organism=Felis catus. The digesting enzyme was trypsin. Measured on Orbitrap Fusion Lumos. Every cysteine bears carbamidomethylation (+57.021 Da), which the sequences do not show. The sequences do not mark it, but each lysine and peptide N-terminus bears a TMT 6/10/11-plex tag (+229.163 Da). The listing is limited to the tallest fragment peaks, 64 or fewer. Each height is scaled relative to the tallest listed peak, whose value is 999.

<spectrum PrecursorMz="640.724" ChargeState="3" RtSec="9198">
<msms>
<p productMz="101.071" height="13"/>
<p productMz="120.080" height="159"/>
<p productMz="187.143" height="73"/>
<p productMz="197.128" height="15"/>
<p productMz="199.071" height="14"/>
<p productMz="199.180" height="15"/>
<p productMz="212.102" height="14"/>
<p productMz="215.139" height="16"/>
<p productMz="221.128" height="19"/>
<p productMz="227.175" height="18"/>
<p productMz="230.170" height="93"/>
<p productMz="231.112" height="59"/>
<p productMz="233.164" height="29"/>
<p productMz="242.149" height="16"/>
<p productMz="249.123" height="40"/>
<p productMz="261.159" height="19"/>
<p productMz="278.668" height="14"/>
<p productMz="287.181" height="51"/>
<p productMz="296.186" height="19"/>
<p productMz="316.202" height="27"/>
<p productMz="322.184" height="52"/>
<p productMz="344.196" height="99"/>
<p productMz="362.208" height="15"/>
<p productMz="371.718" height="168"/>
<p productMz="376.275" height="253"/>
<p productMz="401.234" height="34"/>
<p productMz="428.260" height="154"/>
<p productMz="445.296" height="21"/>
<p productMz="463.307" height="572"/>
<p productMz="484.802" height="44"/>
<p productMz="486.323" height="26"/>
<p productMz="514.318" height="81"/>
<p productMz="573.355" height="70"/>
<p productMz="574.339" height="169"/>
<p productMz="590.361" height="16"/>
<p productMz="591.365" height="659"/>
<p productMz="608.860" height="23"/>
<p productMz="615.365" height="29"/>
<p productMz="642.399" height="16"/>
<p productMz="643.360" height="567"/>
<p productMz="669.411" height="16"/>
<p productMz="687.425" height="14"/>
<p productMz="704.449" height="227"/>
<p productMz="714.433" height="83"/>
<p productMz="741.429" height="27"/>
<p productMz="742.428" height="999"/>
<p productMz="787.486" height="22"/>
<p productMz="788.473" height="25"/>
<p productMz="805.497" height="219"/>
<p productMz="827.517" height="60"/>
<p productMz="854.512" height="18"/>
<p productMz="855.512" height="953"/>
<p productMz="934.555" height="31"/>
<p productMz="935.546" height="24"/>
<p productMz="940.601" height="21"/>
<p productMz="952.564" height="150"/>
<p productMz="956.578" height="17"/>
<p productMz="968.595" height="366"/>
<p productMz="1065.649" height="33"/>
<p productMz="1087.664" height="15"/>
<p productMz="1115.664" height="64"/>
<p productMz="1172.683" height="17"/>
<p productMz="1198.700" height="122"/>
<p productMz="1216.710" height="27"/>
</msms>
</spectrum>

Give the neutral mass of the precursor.
Taking the proton mass 1.00728 off the m/z and then multiplying by 3 gives 1919.150 Da.

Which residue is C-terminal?
K, that is, lysine.

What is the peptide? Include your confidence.
GNLEVLLFTIQSK (near certain, 99%)

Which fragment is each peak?
376.275 y1, 463.307 y2, 591.365 y3, 296.186 y3++, 704.449 y4, 805.497 y5, 952.564 y6, 1065.649 y7, 401.234 b2, 514.318 b3, 643.360 b4, 742.428 b5, 855.512 b6, 968.595 b7, 1115.664 b8, 1216.710 b9, 445.296 y2-H2O, 573.355 y3-H2O, 574.339 y3-NH3, 287.181 y3-H2O++, 687.425 y4-NH3, 787.486 y5-H2O, 788.473 y5-NH3, 934.555 y6-H2O, 935.546 y6-NH3, 1198.700 b9-H2O, 486.323 a3, 615.365 a4, 714.433 a5, 827.517 a6, 940.601 a7, 1087.664 a8, 187.143 internal-TI-CO, 197.128 internal-TI-H2O, 199.180 internal-LL-CO, 215.139 internal-TI, 221.128 internal-FT-CO, 227.175 internal-LL, 231.112 internal-FT-H2O, 233.164 internal-LF-CO, 242.149 internal-IQ, 249.123 internal-FT, 261.159 internal-LF, 344.196 internal-LFT-H2O, 362.208 internal-LFT, 101.071 imm. Q, 120.080 imm. F, 230.170 tag ion

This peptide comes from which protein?
Spectrin beta chain (SPTBN2, A0ABI8ASC8), residues 387 to 399 (other genes whose proteins hold it: 1).

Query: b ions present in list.
b2, b3, b4, b5, b6, b7, b8 and b9.

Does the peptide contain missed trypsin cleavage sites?
None.